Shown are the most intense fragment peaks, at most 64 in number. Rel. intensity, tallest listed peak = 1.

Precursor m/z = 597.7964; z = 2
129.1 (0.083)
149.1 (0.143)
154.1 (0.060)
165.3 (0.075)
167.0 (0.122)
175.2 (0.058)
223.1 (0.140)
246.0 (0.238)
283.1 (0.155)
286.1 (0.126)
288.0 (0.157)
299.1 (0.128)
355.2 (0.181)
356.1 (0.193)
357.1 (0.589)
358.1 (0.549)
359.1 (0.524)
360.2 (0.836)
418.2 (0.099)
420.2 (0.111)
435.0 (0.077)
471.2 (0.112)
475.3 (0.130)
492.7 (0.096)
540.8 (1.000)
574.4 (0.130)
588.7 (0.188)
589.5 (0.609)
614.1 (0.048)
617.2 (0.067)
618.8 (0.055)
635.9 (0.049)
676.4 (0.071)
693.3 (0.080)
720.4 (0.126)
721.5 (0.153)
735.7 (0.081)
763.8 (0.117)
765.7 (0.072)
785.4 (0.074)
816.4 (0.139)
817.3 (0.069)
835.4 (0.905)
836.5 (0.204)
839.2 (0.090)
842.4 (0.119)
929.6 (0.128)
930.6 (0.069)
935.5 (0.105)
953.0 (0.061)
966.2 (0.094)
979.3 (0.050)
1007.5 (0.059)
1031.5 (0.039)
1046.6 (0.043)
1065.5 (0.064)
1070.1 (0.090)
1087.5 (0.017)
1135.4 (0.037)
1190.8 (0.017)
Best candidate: ETKTFGGGGGGAR (confidence 0.98)
Modified residues: none; Formula: C49H79N17O18; Monoisotopic mass: 1193.5789 Da; Precursor error: -0.5 ppm; Share of listed intensity explained: 27%; Cleavages seen: 5 of 12; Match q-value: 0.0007; Protein match: Tudor domain-containing protein 3 (TDRD3, Q9H7E2); Taxon: Homo sapiens; Residues the ladder does not order: T2-G7
Identified fragments:
175.2: y1
246.0: y2
360.2: y4
1065.5: y12
721.5: b7
835.4: b9
418.2: b9++
475.3: b11++
693.3: a7
588.7: p-H2O++

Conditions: The origin of the sample is Homo sapiens. The sample: strain: MDA-MB-231; material: cell lysate; treatment: plated on fibrillar type I collagen; time: 90 min on collagen; extract: anti-GFP immunoprecipitation (GFP-Trap), on-bead digest. Peptides were produced with trypsin as the protease. Mass spectrometer Orbitrap Fusion, fragmentation HCD. MS2 resolution: low (0.5 m/z tolerance).